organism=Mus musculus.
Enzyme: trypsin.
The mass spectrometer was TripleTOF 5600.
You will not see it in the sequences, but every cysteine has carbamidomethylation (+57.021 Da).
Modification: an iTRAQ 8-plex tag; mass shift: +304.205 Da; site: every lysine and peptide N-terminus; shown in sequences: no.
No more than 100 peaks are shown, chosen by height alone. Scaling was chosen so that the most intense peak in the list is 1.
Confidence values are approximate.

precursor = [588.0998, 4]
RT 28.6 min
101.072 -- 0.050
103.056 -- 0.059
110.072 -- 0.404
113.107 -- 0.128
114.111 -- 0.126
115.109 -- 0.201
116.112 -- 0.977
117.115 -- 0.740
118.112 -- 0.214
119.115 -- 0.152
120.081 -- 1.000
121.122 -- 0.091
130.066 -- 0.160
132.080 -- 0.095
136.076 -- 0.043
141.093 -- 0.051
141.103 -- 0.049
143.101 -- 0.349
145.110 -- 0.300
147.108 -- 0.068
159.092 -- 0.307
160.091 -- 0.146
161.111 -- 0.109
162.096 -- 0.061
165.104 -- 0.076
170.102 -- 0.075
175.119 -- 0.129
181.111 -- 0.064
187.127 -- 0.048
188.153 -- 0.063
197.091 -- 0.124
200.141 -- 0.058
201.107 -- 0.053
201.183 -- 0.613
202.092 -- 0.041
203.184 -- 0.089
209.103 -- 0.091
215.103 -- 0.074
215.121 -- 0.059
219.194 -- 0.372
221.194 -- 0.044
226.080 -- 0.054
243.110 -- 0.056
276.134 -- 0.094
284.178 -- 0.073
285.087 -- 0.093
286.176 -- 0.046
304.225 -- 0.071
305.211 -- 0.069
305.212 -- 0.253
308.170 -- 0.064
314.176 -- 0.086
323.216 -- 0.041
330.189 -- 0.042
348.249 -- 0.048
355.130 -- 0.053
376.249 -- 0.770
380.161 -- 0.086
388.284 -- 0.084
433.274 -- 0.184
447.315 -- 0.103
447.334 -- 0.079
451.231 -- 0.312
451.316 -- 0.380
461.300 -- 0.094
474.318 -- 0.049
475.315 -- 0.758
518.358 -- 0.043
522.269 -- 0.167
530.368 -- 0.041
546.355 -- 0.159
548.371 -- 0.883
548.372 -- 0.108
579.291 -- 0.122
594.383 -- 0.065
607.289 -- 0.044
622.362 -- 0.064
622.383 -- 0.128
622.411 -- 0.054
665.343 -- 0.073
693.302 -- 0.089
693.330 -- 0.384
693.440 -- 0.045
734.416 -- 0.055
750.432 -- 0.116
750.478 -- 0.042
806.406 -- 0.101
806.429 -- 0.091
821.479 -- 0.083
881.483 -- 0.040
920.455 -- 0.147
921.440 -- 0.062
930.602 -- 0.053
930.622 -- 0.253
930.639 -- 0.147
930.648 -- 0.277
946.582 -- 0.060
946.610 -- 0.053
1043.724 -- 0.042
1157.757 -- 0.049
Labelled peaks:
tag reporter: 113.107
tag reporter: 114.111
tag reporter: 115.109
tag reporter: 116.112
tag reporter: 117.115
tag reporter: 118.112
tag reporter: 119.115
tag reporter: 121.122
y1: 175.119
whole tag: 305.212
a1: 348.249
b1: 376.249
a2: 447.315
b2: 475.315
a3: 594.383
b3: 622.383
b4: 750.432
b5: 821.479
y5: 930.639
y6: 1043.724
y7: 1157.757
Putative IDs:
- AVFQANQENLPILKR - 99%
Formula: C92[13C]14H177N29[15N]2O28
Theoretical neutral mass: 2348.3790 Da
Mass error: -3.8 ppm
Matched intensity: 33%
From protein: Sodium/potassium-transporting ATPase subunit alpha-1 (Atp1a1, Q8VDN2)
Protein positions: 431-445
Taxon: Mus musculus
Precursor neutral mass: 2348.370 Da